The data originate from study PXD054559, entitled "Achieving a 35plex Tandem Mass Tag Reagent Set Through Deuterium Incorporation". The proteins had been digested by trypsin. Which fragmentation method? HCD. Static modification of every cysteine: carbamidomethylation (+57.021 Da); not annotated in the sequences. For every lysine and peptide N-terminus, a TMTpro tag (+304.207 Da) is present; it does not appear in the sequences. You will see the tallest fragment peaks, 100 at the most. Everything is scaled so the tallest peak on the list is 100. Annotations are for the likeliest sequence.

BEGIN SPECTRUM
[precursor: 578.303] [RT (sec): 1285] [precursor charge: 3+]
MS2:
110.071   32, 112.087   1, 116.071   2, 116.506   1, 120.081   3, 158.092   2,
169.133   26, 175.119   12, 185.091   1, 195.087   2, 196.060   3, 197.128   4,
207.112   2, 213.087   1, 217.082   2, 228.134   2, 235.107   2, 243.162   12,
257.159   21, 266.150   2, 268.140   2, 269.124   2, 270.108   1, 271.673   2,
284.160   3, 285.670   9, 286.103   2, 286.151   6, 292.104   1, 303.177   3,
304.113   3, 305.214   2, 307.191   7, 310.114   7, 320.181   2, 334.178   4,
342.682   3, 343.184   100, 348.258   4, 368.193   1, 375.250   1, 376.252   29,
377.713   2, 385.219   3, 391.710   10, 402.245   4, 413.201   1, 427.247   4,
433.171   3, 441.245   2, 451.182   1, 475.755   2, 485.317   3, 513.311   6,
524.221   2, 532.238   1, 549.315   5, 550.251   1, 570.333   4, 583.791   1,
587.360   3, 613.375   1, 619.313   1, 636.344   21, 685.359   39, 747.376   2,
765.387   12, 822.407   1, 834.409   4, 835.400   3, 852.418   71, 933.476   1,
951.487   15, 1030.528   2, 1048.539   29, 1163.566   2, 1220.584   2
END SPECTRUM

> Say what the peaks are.
175.119 [y1 +R], 303.177 [y2 +Q], 402.245 [y3 +V], 549.315 [y4 +F], 636.344 [y5 +S], 765.387 [y6 +E], 852.418 [y7 +S], 951.487 [y8 +V], 1048.539 [y9 +P], 1163.566 [y10 +D], 1220.584 [y11 +G], 376.252 [b1 +A], 513.311 [b2 +H], 257.159 [b2^2+], 570.333 [b3 +G], 285.670 [b3^2+], 685.359 [b4 +D], 343.184 [b4^2+], 391.710 [b5^2+ +P], 441.245 [b6^2+ +V], 158.092 [y1-17], 286.151 [y2-17], 385.219 [y3-17], 619.313 [y5-17], 747.376 [y6-18], 834.409 [y7-18], 835.400 [y7-17], 933.476 [y8-18], 1030.528 [y9-18], 334.178 [b4-18^2+], 475.755 [b7-18^2+], 583.791 [b9-18^2+], 348.258 [a1], 485.317 [a2], 169.133 [int PV-28], 185.091 [int DP-28], 195.087 [int HG], 197.128 [int PV], 207.112 [int SF-28], 213.087 [int DP], 217.082 [int SE], 228.134 [int VQ], 235.107 [int SF], 266.150 [int PVS-18], 270.108 [int GDP], 284.160 [int PVS], 286.103 [int SES-18], 304.113 [int SES], 310.114 [int HGD], 413.201 [int PVSE], 451.182 [int SESF], 110.071 [H immonium], 112.087 [R-17 immonium], 120.081 [F immonium], 305.214 [whole tag]

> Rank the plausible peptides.
AHGDPVSESFVQR
Conf.: 99%
Other possibilities: none found

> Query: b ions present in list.
b1, b2, b3, b4, b5 and b6.

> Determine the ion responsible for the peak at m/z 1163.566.
The peak at m/z 1163.566 is y10: the last 10 residues (DPVSESFVQR), charge 1+.

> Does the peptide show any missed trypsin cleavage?
No.